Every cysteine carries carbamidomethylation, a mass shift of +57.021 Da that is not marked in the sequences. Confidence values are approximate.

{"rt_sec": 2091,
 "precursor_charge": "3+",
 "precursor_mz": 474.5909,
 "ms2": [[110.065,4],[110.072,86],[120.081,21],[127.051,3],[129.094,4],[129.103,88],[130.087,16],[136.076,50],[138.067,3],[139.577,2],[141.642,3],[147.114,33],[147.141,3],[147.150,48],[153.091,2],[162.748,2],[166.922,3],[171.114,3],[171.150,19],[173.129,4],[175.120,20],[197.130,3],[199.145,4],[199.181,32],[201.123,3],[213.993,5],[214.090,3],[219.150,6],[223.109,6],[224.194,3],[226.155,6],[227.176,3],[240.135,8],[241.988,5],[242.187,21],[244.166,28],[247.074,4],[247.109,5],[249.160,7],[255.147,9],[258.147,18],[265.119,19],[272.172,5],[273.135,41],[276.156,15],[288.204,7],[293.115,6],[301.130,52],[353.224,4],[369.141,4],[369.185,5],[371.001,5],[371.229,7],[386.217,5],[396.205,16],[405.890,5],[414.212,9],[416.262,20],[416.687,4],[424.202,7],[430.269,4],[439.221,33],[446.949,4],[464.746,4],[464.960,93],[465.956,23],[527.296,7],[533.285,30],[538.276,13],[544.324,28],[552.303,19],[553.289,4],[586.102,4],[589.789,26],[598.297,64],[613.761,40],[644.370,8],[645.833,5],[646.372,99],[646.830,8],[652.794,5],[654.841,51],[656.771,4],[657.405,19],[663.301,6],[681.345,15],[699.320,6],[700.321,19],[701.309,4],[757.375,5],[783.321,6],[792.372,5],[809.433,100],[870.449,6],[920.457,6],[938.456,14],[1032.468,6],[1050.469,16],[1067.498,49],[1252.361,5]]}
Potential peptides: {"ILKEEQELYQ(deam)K": 0.99}
Formula: C64H104N14O22
Monoisotopic mass: 1420.7450 Da
Error: +4.2 ppm
Share of listed intensity explained: 34%
Cleavages seen: 9 of 10
Source protein: Unconventional myosin-VI (MYO6, Q9UM54)
Fragment matches: 129.103 = y1-H2O, 130.087 = y1-NH3, 136.076 = imm Y, 147.114 = y1, 199.181 = a2, 227.176 = b2, 258.147 = y2-H2O, 276.156 = y2, 371.229 = internal-LKE, 396.205 = y6-H2O^2, 439.221 = y3, 552.303 = y4, 589.789 = y9-NH3^2, 598.297 = y9^2, 645.833 = y10-H2O^2, 654.841 = y10^2, 681.345 = y5, 792.372 = y6-NH3, 870.449 = b7, 938.456 = y7, 1050.469 = y8-NH3, 1067.498 = y8

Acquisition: The sample was obtained from Homo sapiens. Digested with trypsin. Fragmentation mode: HCD.